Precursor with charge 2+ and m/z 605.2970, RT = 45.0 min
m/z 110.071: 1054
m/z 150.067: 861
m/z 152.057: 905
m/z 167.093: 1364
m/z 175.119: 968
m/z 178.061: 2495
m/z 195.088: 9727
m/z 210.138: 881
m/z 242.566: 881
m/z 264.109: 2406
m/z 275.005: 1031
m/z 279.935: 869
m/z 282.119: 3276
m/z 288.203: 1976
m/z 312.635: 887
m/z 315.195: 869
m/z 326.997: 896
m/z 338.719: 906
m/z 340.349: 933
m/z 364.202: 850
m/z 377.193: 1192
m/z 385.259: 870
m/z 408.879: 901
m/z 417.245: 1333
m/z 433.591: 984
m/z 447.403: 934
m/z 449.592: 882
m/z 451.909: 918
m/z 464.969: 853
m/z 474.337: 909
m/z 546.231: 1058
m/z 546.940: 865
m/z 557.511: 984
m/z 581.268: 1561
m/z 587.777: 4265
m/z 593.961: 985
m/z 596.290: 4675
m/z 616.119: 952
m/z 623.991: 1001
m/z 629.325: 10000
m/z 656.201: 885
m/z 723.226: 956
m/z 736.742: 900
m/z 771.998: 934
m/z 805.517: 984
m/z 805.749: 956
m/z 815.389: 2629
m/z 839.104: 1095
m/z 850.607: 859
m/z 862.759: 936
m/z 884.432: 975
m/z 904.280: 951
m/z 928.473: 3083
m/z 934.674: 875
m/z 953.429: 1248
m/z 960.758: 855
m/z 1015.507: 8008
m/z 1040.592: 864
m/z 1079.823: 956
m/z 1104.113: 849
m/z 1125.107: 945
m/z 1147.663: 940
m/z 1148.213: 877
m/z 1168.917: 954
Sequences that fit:
1. GHSLADPDELR (near certain)
Calculated monoisotopic mass: 1208.5786 Da
Precursor error: +0.7 ppm
Share of listed intensity explained: 51%
Bond coverage: 7 of 10
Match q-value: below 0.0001
Neutral mass: 1208.579 Da
Annotated peaks: y1+ = 175.119; y2+ = 288.203; y3+ = 417.245; y5+ = 629.325; y7+ = 815.389; y8+ = 928.473; y9+ = 1015.507; b2+ = 195.088; b3+ = 282.119; b6+ = 581.268; b3-H2O+ = 264.109; b4-H2O+ = 377.193; a2+ = 167.093; precursor-H2O++ = 596.290; immonium H = 110.071

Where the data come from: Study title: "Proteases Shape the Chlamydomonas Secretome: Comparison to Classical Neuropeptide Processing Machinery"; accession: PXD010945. Sample organism: Chlamydomonas reinhardtii. Experimental condition: material: soluble secretome of mating gametes; extract: SDS-PAGE gel slice, tryptic digest. Enzymatic digestion was performed using trypsin. The mass spectrometer was Orbitrap Fusion.